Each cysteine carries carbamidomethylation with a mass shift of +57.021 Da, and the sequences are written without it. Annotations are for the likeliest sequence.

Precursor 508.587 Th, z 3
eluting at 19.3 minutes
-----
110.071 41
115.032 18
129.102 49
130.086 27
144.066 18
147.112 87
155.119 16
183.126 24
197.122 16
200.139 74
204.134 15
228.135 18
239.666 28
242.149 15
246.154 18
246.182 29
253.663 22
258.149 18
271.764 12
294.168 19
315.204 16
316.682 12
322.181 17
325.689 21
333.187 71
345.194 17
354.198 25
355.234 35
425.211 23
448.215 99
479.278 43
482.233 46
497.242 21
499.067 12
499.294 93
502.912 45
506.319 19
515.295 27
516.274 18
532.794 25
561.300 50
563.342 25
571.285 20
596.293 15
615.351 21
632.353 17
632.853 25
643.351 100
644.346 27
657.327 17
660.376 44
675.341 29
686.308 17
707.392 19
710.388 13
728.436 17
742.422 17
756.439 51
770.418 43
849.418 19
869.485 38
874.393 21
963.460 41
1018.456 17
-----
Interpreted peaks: nothing assigned
Proposed peptides: no confident match
Observed mass: 1522.739 Da

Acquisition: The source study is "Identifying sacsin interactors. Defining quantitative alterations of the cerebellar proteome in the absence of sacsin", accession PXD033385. The study covers Homo sapiens and Mus musculus. Conditions of this sample: strain: C57BL/6; material: cerebellum; genotype: wild type; extract: whole tissue lysate (8 M urea); method: Orbitrap Exploris 480. Enzyme used for proteolysis: trypsin. Fragmentation mode: HCD.